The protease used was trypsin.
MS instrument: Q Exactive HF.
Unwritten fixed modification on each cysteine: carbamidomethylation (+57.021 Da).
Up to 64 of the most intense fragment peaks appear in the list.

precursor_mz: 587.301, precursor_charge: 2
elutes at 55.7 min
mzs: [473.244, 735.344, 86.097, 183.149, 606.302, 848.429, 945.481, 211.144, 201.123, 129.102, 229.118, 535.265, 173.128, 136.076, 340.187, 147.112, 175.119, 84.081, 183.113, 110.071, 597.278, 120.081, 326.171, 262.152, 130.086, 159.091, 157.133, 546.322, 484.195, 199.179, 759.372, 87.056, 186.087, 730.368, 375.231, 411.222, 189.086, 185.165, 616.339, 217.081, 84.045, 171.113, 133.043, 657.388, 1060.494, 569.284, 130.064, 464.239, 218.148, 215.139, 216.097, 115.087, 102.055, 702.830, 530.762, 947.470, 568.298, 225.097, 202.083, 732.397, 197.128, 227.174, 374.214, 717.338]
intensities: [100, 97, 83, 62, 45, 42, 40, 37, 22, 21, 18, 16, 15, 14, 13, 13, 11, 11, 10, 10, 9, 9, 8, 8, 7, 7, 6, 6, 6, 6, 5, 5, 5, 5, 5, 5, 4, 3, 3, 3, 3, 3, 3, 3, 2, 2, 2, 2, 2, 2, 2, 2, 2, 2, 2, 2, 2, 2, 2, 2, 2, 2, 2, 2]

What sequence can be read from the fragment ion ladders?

From precursor m/z 587.301 and charge 2+, the neutral mass comes to 1172.587 Da.

y series, C-terminal end first, starting from the mass of water plus a proton (19.018):
y1 175.119: +156.101 = R
y2 262.152: +87.033 = S
y3 375.231: +113.079 = L/I
y4 535.265: +160.034 = C(+57.02)
y5 606.302: +71.037 = A
y6 735.344: +129.042 = E
y7 848.429: +113.085 = L/I
y8 945.481: +97.052 = P
The last y ion falls 228.11 short of MH+, which corresponds to a gap consistent with D + L/I, or E + V

b fragments, read from the N-terminus, starting with one proton (1.007):
b2 229.118: +228.111 = a gap consistent with D + L/I, or E + V, or M + P
b3 326.171: +97.053 = P
b5 568.298: +242.127 = a gap consistent with E + L/I, or K + N

Result: <gap 228.111>PLEACLSR, incomplete where a mass is shown. Any L could be I.

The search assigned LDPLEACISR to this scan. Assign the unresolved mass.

The gap of 228.111 is LD, calculated 228.111.
Its calculated mass is 1172.586 Da, and the precursor gives 1172.587.

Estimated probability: 0.99
Fragment annotation:
  175.12 y1
  262.15 y2
  375.23 y3
  535.27 y4
  606.30 y5
  735.34 y6
  848.43 y7
  945.48 y8
  473.24 y8 2+
  530.76 y9 2+
  229.12 b2
  326.17 b3
  568.30 b5
  717.34 y6-H2O
  464.24 y8-H2O 2+
  201.12 a2
  183.15 internal PL-CO
  211.14 internal PL
  340.19 internal PLE
  411.22 internal PLEA
  84.05 immonium E-H2O
  86.10 immonium L/I
  102.06 immonium E
  133.04 immonium C(cam)